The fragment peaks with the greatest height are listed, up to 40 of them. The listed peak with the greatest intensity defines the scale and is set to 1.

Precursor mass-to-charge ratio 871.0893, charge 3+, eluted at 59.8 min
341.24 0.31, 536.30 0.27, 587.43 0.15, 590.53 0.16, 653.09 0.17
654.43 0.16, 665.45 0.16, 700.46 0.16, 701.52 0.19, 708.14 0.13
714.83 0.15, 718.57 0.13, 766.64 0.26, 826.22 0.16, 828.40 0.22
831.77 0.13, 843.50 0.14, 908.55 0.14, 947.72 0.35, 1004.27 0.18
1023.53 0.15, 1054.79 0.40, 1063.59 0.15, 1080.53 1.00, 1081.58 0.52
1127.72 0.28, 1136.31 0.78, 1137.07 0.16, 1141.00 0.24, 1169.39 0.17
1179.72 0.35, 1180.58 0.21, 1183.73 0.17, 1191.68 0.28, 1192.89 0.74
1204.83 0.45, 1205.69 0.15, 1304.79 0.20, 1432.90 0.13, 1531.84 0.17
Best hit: NLIYTLQTDELQVGDNEEGFGAGK (0.99)
Mods: none
Theoretical neutral mass: 2610.2449 Da
Precursor mass error: +0.4 ppm
Matched intensity: 88%
Bonds covered: 16 of 23
Order not fixed by the main ion series: N1-L2, Q7-E10, N16-E17, G19-F20, G23-K24
Peak identities:
m/z 1080.53: y11
m/z 1136.31: y21²⁺
m/z 1192.89: y22²⁺
m/z 1081.58: y11 13C
m/z 1204.83: b22²⁺
m/z 1054.79: y20²⁺
m/z 947.72: y18²⁺
m/z 1179.72: y12
m/z 341.24: b3
m/z 1191.68: b10
m/z 536.30: y6
m/z 766.64: b13²⁺ or y15-H2O²⁺
m/z 1141.00: b20²⁺
m/z 1180.58: y12 13C
m/z 1304.79: b11
m/z 701.52: b6-NH3
m/z 1004.27: y19²⁺
m/z 1183.73: y22-H2O²⁺
m/z 1169.39: b21²⁺
m/z 1531.84: b13
m/z 653.09: b11²⁺
m/z 665.45: y7
m/z 700.46: b6-H2O
m/z 654.43: y13²⁺
m/z 590.53: y12²⁺
m/z 1023.53: y10
m/z 587.43: b5-H2O
m/z 1063.59: y11-NH3
m/z 908.55: y9
m/z 843.50: b15-H2O²⁺
m/z 708.14: b12-H2O²⁺
m/z 1432.90: b12
m/z 718.57: b6

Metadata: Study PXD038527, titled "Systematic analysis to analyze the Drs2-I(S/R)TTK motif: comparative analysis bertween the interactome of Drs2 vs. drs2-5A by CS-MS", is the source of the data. Sample origin: Saccharomyces cerevisiae. Experimental condition: material: cells; treatment: DSSO crosslinking 2.5 mM; extract: GFP-Trap pull-down. Digestion was done with trypsin. Tandem mass spectra were obtained on LTQ Orbitrap Velos by means of CID fragmentation. MS2 resolution: low (0.5 m/z tolerance).